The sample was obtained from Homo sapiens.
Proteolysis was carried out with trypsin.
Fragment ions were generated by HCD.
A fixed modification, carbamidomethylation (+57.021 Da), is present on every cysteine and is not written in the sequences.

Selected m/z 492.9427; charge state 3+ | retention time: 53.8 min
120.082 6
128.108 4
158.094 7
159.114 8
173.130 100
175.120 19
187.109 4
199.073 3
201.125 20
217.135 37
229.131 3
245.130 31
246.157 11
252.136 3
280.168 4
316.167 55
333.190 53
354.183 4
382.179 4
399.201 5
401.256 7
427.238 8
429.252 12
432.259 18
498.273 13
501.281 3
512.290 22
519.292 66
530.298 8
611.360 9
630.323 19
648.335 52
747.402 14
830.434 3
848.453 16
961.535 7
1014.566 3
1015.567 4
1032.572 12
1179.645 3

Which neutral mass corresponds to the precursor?
Multiplying (m/z − 1.00728) by 3 gives a neutral mass of 1475.806 Da.

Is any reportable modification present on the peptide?
No modification to report.

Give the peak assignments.
175.120 y1 +R | 246.157 y2 +A | 333.190 y3 +S | 432.259 y4 +V | 519.292 y5 +S | 648.335 y6 +E | 747.402 y7 +V | 848.453 y8 +T | 961.535 y9 +L | 1032.572 y10 +A | 1179.645 y11 +F | 201.125 b2 +SL | 158.094 y1-NH3 | 229.131 y2-NH3 | 316.167 y3-NH3 | 501.281 y5-H2O | 630.323 y6-H2O | 830.434 y8-H2O | 1014.566 y10-H2O | 280.168 b3-H2O | 427.238 b4-H2O | 498.273 b5-H2O | 611.360 b6-H2O | 173.130 a2 | 159.114 int(SV-CO) | 187.109 int(SV) | 217.135 int(PF-CO) | 245.130 int(PF) | 429.252 int(LPFA) | 530.298 int(PFALT) | 120.082 F immonium

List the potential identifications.
- SLPFALTVESVSAR: high

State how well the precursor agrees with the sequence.
theoretical_mz=492.9401; error=+5.3 ppm.